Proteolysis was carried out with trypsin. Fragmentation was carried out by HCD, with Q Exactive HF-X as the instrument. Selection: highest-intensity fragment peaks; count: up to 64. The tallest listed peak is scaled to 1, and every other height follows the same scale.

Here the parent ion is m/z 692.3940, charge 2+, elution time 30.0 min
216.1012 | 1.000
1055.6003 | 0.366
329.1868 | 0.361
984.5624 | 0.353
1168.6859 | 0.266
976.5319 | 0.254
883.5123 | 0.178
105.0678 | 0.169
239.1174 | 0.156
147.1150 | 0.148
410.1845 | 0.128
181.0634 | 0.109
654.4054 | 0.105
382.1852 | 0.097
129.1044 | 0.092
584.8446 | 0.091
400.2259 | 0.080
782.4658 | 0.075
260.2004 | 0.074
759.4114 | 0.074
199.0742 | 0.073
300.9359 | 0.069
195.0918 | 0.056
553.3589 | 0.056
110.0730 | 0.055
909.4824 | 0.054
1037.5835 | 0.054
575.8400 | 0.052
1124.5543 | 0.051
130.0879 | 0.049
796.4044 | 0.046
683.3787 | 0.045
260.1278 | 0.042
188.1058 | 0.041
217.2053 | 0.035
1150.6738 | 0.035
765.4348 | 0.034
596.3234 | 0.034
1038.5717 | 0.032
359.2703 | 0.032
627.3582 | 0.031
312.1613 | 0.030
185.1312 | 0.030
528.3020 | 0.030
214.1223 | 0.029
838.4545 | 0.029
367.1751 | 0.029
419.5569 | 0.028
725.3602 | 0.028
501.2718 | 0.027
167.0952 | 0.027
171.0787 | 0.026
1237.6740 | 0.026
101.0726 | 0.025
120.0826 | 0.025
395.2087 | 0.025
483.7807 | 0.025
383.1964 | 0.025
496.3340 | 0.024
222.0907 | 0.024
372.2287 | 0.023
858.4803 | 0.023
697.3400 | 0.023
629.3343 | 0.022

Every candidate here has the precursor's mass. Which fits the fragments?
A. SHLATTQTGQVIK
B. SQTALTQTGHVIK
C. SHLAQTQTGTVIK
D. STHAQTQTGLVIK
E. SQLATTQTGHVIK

SQLATTQTGHVIK, candidate E. b and y ions matched in the spectrum: 5 for A, 13 for B, 5 for C, 5 for D and 17 for E.

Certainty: 0.99
Assigned peaks: y1 147.1150, y2 260.2004, y3 359.2703, y4 496.3340, y5 553.3589, y6 654.4054, y7 782.4658, y8 883.5123, y9 984.5624, y10 1055.6003, y10++ 528.3020, y11 1168.6859, y11++ 584.8446, b2 216.1012, b3 329.1868, b4 400.2259, b5 501.2718, b12 1237.6740, y1-H2O 129.1044, y1-NH3 130.0879, y7-NH3 765.4348, y9-H2O++ 483.7807, y10-H2O 1037.5835, y10-NH3 1038.5717, y11-H2O 1150.6738, y11-H2O++ 575.8400, b2-NH3 199.0742, b3-NH3 312.1613, b4-NH3 383.1964, a2 188.1058, a4 372.2287, internal GH-CO 167.0952, internal LA 185.1312, internal GH 195.0918, internal TGHV 395.2087, imm Q 101.0726, imm H 110.0730